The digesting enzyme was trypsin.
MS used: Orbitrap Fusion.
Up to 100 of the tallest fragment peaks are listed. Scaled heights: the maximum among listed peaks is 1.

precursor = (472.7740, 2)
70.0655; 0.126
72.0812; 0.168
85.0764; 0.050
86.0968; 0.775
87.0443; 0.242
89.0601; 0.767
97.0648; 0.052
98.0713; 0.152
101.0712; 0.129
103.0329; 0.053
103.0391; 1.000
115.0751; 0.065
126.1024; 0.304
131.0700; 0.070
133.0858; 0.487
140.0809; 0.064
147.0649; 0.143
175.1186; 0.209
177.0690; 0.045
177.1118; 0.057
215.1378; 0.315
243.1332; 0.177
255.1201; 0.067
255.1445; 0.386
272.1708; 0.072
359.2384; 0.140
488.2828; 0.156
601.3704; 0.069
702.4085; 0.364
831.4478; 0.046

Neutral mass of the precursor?
Neutral mass: 943.533 Da; formula: (m/z − 1.00728) × 2.

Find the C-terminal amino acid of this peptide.
The residue is arginine (R).

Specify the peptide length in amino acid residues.
It contains 8 residues.

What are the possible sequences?
IETLEAIR 0.99

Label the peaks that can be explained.
immonium L/I 86.0968
y6+ 702.4085
a2+ 215.1378
y1+ 175.1186
b2+ 243.1332
y4+ 488.2828
y3+ 359.2384
y5+ 601.3704
y7+ 831.4478

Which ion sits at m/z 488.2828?
The peak at m/z 488.2828 is the ion y4+, which here means the last 4 residues (EAIR), charge 1+.

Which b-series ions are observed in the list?
b2.